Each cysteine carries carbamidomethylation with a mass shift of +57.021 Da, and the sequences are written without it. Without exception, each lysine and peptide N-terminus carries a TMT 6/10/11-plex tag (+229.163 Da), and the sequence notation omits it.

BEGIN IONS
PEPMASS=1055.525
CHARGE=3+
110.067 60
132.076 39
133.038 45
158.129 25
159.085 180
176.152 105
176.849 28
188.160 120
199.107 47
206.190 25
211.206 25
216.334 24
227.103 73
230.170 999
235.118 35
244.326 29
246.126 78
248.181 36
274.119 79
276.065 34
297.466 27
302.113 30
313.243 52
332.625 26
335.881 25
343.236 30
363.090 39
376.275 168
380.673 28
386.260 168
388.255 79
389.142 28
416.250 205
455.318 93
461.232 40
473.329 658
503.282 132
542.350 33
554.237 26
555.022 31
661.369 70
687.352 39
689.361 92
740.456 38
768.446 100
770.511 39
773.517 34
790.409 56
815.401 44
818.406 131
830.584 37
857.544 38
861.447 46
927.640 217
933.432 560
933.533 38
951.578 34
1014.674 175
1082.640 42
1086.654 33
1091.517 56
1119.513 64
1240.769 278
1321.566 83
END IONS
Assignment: WSWEDWSDCLSQDPESPKPK (very strong, 99%)
Mods: only the fixed ones
Chemical formula: C134[13C]12H213N30[15N]3O43S
Calculated mass: 3163.5529 Da
Explained intensity: 73%
Bonds covered: 13 of 19
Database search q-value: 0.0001
Source protein: Nuclear cap-binding protein subunit 1 (NCBP1, Q09161)
Residues: 428-447
Species: Homo sapiens
Order taken from the database: S7-D8, C9-D13, P14-E15
Peak annotations: 376.28 [y1], 473.33 [y2], 830.58 [y3], 927.64 [y4], 1014.67 [y5], 1240.77 [y7], 416.25 [b1], 503.28 [b2], 689.36 [b3], 818.41 [b4], 933.43 [b5], 1119.51 [b6], 1321.57 [b8], 455.32 [y2-H2O], 388.26 [a1], 661.37 [a3], 790.41 [a4], 1091.52 [a6], 199.11 [internal PE-CO], 227.10 [internal PE], 246.13 [internal SW-CO], 274.12 [internal SW], 276.07 [internal DC], 302.11 [internal DW], 542.35 [internal SPK], 768.45 [internal PESPK], 230.17 [cleaved tag]

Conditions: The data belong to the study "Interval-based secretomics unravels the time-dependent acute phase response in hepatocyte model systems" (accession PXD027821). In terms of species, the sample is from Homo sapiens. Sample details: material: secretome (cell culture supernatant). Digestion protease: trypsin. Recorded on Q Exactive.